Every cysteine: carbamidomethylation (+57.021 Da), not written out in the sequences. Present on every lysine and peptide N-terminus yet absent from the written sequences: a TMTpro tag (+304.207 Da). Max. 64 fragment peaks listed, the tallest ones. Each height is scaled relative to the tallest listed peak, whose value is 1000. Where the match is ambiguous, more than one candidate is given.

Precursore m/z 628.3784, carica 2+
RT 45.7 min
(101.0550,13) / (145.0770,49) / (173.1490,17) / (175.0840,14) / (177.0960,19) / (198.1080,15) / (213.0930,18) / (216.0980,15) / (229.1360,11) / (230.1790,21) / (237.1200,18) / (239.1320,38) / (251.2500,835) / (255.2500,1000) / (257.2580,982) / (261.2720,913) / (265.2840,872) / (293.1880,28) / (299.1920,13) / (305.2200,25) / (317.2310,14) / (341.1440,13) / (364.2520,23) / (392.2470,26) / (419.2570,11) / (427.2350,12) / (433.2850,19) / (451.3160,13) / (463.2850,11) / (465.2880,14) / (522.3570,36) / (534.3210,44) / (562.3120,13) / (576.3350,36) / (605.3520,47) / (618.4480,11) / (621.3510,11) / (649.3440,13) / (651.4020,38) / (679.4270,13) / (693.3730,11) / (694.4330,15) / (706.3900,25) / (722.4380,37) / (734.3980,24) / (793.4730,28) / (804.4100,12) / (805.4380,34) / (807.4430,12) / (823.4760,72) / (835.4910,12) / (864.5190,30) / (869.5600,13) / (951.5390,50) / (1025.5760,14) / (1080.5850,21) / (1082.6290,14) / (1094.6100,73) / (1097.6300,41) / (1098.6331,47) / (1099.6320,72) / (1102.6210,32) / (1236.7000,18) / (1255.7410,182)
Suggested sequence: SAAAEAK, 90%
Mods: only the fixed ones; Formula: C42[13C]14H96N10[15N]4O17; Explained intensity: 6%; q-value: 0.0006
Marked peaks:
  605.3520 b4
  534.3210 b3
  651.4020 y3
  722.4380 y4
  522.3570 y2
  805.4380 b6
  864.5190 y6
  793.4730 y5
  392.2470 b1
  734.3980 b5
  364.2520 a1
  451.3160 y1
  463.2850 b2

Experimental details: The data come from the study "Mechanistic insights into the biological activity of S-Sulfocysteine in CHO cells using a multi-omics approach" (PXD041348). The sample under study is from Cricetulus griseus. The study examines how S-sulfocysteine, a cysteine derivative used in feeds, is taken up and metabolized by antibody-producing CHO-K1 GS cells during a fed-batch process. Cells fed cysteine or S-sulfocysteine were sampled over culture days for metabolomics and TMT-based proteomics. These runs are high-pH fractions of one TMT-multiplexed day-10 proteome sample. Sample details: run type: fraction series; strain: CHO-K1 GS; material: cells; extract: tryptic peptides, high pH reversed-phase fraction; fraction: fraction 2. The digestion used trypsin. The instrument in this experiment was timsTOF Pro.